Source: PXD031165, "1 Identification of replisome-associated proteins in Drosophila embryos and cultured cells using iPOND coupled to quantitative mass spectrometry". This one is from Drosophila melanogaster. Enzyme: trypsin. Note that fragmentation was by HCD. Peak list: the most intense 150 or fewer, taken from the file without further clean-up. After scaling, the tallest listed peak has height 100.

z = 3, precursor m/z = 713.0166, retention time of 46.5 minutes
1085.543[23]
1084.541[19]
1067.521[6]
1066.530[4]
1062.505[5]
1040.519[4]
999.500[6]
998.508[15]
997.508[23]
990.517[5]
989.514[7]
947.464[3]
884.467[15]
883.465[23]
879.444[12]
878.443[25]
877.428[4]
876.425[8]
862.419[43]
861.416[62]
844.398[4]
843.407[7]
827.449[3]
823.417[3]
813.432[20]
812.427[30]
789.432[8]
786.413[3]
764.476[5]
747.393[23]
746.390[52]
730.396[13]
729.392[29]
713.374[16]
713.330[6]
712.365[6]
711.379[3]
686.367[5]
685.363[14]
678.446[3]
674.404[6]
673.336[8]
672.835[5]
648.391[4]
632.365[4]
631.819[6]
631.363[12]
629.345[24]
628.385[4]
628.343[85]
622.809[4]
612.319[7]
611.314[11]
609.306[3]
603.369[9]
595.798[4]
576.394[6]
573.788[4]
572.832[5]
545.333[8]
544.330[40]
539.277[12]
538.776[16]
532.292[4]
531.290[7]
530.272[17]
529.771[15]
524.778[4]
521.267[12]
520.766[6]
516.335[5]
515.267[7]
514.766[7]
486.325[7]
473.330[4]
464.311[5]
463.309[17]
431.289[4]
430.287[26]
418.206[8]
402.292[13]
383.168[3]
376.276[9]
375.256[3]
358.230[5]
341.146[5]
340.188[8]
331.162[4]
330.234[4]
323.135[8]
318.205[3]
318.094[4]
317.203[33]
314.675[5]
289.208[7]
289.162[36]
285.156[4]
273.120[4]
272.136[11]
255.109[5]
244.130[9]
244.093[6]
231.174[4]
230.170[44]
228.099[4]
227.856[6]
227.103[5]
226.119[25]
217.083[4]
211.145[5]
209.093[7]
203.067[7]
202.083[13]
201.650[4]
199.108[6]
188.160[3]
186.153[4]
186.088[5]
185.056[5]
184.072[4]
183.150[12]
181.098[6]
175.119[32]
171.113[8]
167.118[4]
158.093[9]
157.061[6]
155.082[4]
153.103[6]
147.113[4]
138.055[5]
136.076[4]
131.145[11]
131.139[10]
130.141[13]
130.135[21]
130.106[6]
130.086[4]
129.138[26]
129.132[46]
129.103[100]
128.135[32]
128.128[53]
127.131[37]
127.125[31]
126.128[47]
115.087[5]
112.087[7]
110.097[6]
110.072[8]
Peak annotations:
R-NH3 immonium 112.087
reporter 126.128
reporter 127.125
reporter 127.131
reporter 128.128
reporter 128.135
reporter 129.132
reporter 129.138
reporter 130.135
reporter 130.141
reporter 131.139
reporter 131.145
y1-NH3 158.093
y1 175.119
intact tag 230.170
intact tag M+1 231.174
SNA-H2O internal 255.109
y2-NH3 272.136
SNA internal 273.120
y2 289.162
y5²⁺ 314.675
SDD internal 318.094
PLE internal 340.188
y3 418.206
b8-H2O²⁺ 529.771
b8-H2O²⁺ M+1 530.272
y4 531.290
y4 M+1 532.292
b8²⁺ 538.776
b8²⁺ M+1 539.277
b9²⁺ 595.798
y5-NH3 611.314
y5-NH3 M+1 612.319
b10-NH3²⁺ 622.809
y5 628.343
y5 M+1 629.345
y6-H2O 711.379
y6 729.392
y6 M+1 730.396
y7-CH4SO 812.427
y7-CH4SO M+1 813.432
y7 876.425
y7 M+1 877.428
y8-CH4SO 883.465
y8-CH4SO M+1 884.467
y8 947.464
b7 989.514
b7 M+1 990.517
y9-CH4SO 997.508
y9-CH4SO M+1 998.508
y10-CH4SO 1084.541
y10-CH4SO M+1 1085.543
Proposed peptides: {"SINSDDK[TMT6plex]SNAM[Oxidation]TPLENR": "95%"}
PTMs: a TMT 6/10/11-plex tag on K7 and oxidation on M11
Formula: C83[13C]4H146N25[15N]O34S
Calculated monoisotopic mass: 2136.0320 Da
Error: -1.9 ppm
Matched intensity: 50%
Backbone bonds with an ion: 10 of 16
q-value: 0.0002
Protein match: Regulatory protein zeste (Dmel\CG15107, A0A0B4KFV4)
Precursor neutral mass: 2136.028 Da
Order taken from the database: S1-K7